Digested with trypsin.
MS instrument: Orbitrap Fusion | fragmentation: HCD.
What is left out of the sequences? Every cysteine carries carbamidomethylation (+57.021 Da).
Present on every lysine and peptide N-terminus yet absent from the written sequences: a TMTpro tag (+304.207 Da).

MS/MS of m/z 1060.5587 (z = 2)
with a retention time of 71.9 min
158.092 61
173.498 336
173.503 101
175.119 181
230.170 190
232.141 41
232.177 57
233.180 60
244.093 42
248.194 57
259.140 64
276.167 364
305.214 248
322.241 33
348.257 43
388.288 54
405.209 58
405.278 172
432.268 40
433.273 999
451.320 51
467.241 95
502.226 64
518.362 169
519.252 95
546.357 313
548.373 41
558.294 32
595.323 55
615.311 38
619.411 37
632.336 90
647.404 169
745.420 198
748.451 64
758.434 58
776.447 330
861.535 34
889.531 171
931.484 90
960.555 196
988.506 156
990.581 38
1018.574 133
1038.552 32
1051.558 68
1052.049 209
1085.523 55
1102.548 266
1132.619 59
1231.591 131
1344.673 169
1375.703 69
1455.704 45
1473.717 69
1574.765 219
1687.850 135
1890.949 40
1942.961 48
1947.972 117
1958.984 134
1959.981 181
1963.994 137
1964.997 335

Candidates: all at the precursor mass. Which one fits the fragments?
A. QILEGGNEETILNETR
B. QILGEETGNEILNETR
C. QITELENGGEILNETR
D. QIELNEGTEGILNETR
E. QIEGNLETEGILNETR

Answer: C, QITELENGGEILNETR.

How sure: 0.99
Annotated peaks:
y1-17	158.092
y1	175.119
EN internal	244.093
y2-17	259.140
y2	276.167
tag ion	305.214
y3	405.209
a1	405.278
b1	433.273
y4-17	502.226
a2	518.362
y4	519.252
b2	546.357
y5-17	615.311
a3	619.411
y5	632.336
b3	647.404
y6	745.420
a4	748.451
b4-18	758.434
b4	776.447
a5	861.535
b5	889.531
y8	931.484
y9	988.506
a6	990.581
b6	1018.574
prec-18(2+)	1051.558
prec-17(2+)	1052.049
y10-17	1085.523
y10	1102.548
b7	1132.619
y11	1231.591
y12	1344.673
b10	1375.703
y13-18	1455.704
y13	1473.717
y14	1574.765
y15	1687.850